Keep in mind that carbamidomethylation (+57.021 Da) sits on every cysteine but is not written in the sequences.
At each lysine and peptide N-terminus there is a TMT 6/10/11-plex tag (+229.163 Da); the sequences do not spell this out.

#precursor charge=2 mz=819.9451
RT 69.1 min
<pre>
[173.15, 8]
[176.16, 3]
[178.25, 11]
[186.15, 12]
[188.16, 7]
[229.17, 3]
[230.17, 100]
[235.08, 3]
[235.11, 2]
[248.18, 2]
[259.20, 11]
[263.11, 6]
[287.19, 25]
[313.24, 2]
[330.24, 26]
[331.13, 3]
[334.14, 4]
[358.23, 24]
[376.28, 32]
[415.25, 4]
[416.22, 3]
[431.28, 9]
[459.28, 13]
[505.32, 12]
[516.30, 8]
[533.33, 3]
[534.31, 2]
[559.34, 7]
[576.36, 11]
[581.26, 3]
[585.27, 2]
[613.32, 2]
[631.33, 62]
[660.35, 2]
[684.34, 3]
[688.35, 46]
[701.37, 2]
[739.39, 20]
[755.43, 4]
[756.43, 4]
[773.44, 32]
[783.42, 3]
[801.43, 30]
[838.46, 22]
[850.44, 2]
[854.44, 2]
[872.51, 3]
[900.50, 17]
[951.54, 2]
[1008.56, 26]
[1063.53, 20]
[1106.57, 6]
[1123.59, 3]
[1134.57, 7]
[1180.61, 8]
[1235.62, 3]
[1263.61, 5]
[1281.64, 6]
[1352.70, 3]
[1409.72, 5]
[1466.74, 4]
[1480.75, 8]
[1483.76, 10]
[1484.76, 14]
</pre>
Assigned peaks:
  230.17 tag ion
  235.08 int(M[+31.9898]A)
  235.11 int(VM[+31.9898]-CO)
  259.20 a1
  263.11 int(VM[+31.9898])
  287.19 b1
  330.24 a2
  331.13 int(TGDG)
  334.14 int(VM[+31.9898]A)
  358.23 b2
  376.28 y1
  431.28 a3
  459.28 b3
  505.32 y2
  516.30 b4
  576.36 y3
  613.32 b5-H2O
  631.33 b5
  660.35 a6
  688.35 b6
  739.39 y4
  773.44 a7
  783.42 b7-H2O
  801.43 b7
  838.46 y5
  872.51 a8
  900.50 b8
  951.54 y6
  1008.56 y7
  1063.53 b9
  1106.57 y8-NH3
  1123.59 y8
  1134.57 b10
  1180.61 y9
  1235.62 a11
  1263.61 b11
  1352.70 y11
Sequences that fit: {"GATGDGIVM[+31.9898]AEK": 0.90}
PTMs: dioxidation on M9; Mass error: +3.4 ppm; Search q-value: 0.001; Protein: Urocanate reductase (Dhaf_4309, B8FUP4); Order taken from the database: none

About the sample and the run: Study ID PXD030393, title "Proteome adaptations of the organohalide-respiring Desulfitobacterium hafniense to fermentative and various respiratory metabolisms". The analysed material came from Desulfitobacterium hafniense DCB-2. Desulfitobacterium hafniense strain DCB-2 was grown in six conditions (pyruvate fermentation and five respiratory combinations of electron donors: pyruvate, lactate, H2; and acceptors: fumarate, the organohalide 3-chloro-4-hydroxyphenylacetate) to identify proteins linked to each energy metabolism. Triplicate cultures (18 samples) were split over two TMT10plex sets with a pooled bridge channel, each set fractionated into 12 OFF-Gel fractions. Peptides were produced with trypsin as the protease. Fragmentation by HCD; spectra measured on Orbitrap Fusion Lumos.